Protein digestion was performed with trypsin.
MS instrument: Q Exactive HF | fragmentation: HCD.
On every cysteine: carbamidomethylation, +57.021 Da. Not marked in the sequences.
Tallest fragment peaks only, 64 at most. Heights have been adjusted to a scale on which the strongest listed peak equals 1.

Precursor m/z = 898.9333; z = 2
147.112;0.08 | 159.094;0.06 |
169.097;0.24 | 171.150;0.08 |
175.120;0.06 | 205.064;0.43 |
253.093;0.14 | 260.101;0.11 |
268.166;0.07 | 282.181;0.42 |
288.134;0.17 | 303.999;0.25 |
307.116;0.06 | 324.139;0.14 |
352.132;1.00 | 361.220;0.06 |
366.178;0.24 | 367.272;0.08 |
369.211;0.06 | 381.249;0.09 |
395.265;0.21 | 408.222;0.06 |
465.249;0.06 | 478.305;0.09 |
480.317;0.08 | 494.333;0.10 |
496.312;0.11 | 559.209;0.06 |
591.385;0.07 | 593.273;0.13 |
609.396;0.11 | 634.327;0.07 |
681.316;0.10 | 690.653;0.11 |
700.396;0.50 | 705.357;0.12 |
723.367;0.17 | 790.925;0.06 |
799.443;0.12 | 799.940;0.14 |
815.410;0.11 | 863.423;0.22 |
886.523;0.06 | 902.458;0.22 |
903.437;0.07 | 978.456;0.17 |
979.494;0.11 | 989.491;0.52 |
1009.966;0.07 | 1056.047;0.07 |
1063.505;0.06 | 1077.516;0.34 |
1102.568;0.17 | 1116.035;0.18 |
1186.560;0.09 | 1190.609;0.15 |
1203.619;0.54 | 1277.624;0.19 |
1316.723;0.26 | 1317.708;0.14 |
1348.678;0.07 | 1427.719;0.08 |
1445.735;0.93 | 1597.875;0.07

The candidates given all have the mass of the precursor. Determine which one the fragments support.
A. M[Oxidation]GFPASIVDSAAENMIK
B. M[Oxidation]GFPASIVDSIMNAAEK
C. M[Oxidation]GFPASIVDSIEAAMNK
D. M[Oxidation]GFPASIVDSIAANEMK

The answer is A. Matched b and y fragment ions: 13 for A, 11 for B, 11 for C and 11 for D.

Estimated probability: 99%
Assigned peaks:
y1: 147.112
b2: 205.064
b3-CH4SO: 288.134
a3: 324.139
b3: 352.132
internal-PASI: 369.211
y5: 634.327
y6: 705.357
y14^2: 723.367
y8: 863.423
y9: 978.456
y10: 1077.516
y11: 1190.609
y12: 1277.624
y13: 1348.678
y14-H2O: 1427.719
y14: 1445.735
Another precursor seems to contribute: VVPALITLSSDPEISVR/2 at m/z 898.51, with y1 175.120, y3 361.220, b5 480.317, y6 700.396, y8 902.458, y9 989.491, y10 1102.568, y11 1203.619, y15 1597.875